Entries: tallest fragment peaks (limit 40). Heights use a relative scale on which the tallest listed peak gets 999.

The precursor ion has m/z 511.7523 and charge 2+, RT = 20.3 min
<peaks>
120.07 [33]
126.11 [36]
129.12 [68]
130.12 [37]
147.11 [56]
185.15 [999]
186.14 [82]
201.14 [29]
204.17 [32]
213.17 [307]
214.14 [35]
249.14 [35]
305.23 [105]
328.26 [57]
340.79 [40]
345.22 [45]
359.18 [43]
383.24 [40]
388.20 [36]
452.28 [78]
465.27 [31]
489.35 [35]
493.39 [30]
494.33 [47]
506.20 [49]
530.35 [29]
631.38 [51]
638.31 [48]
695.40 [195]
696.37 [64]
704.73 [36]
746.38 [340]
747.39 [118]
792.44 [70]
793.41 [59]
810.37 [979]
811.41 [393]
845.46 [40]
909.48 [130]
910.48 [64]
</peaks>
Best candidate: LVDGWM[Oxidation]TGK
Match confidence: very strong
Runners-up: none found
Modified residues: oxidation on M6
Elemental formula: C45H71N11O14S
Precursor mass error: -0.2 ppm
Share of listed intensity explained: 73%
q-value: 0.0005
From protein: Glucanase (cel9P, Q0PRM9)
Location: 368-376
Protein's organism: Ruminiclostridium cellulolyticum
Precursor neutral mass: 1021.490 Da
Stretches of unproven order: none
Peak assignments: 129.12 is y1-H2O, 147.11 is y1, 185.15 is a2, 204.17 is y2, 213.17 is b2, 305.23 is y3, 328.26 is b3, 452.28 is y4, 638.31 is y5, 695.40 is y6, 696.37 is y6+i, 792.44 is y7-H2O, 810.37 is y7, 811.41 is y7+i, 909.48 is y8, 910.48 is y8+i

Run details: Cell pellets lysed in SDS/DTT buffer at 60 °C, TCA/acetone precipitation, filter-aided sample preparation with Trypsin/LysC digestion; 2D-LC-MS/MS, label-free, on an Orbitrap instrument. Sample conditions: organism: Ruminiclostridium cellulolyticum + Desulfovibrio vulgaris + Methanospirillum hungatei + Methanosaeta concilii; strain: H10 + Hildenborough + JF-1 + GP6; material: cells (quad-culture cell pellet); medium: modified VM medium with 10 g/L cellulose. Digestion was done with trypsin. Data were collected with HCD fragmentation on LTQ Orbitrap Elite. Fragments were measured at unit resolution, so match them within 0.5 m/z.